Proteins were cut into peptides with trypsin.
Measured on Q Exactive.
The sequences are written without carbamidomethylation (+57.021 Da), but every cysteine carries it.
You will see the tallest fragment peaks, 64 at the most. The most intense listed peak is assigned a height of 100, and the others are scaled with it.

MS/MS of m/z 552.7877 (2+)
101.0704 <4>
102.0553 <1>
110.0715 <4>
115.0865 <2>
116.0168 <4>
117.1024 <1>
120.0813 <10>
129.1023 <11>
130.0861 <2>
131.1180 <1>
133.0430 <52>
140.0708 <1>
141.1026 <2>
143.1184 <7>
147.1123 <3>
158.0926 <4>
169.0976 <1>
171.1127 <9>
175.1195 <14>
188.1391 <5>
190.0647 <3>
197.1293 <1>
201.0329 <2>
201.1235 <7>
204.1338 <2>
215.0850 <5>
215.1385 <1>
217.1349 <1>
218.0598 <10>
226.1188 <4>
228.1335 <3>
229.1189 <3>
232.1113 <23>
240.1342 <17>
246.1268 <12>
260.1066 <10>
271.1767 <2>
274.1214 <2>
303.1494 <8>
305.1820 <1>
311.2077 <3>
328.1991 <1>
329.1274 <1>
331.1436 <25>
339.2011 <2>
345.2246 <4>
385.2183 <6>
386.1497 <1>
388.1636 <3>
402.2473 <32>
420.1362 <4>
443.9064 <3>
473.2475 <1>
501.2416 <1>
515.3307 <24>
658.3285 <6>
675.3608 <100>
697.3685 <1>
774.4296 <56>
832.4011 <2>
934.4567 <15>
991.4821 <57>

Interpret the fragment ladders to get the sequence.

Precursor neutral mass is 1103.561 Da (m/z 552.7877, charge state 2+).

y series read C-terminus first; origin at water plus a proton (19.018):
y1 175.1195: +156.1017 = R
y3 345.2246: +170.1051 = possibly A + V, or G + L/I
y4 402.2473: +57.0227 = G
y5 515.3307: +113.0834 = L/I
y6 675.3608: +160.0301 = C(+57.02)
y7 774.4296: +99.0688 = V
y8 934.4567: +160.0271 = C(+57.02)
y9 991.4821: +57.0254 = G
What is left from the last y ion to MH+: 113.09 = L/I

b series read N-terminus first; origin at a proton (1.007):
b2 171.1127: +170.1054 = possibly A + V, or G + L/I
b3 331.1436: +160.0309 = C(+57.02)

Partial sequence: LGCVCLG<170.1051>R. Leu and Ile weigh the same, so both are written L.

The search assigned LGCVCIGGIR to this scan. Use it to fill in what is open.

170.1051 = GI (calculated 170.106)
The whole peptide comes to 1103.558 Da, against 1103.561 measured.

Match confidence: confident
Peak identities: 175.1195 y1; 345.2246 y3; 402.2473 y4; 515.3307 y5; 675.3608 y6; 774.4296 y7; 934.4567 y8; 991.4821 y9; 171.1127 b2; 331.1436 b3; 158.0926 y1-NH3; 271.1767 y2-NH3; 328.1991 y3-NH3; 385.2183 y4-NH3; 658.3285 y6-NH3; 143.1184 a2; 303.1494 a3; 190.0647 internal GC-CO; 218.0598 internal GC; 228.1335 internal IGG; 232.1113 internal CV-CO; 246.1268 internal CI-CO; 260.1066 internal CV; 274.1214 internal CI; 388.1636 internal CIGG; 420.1362 internal CVC; 133.0430 C(cam) immonium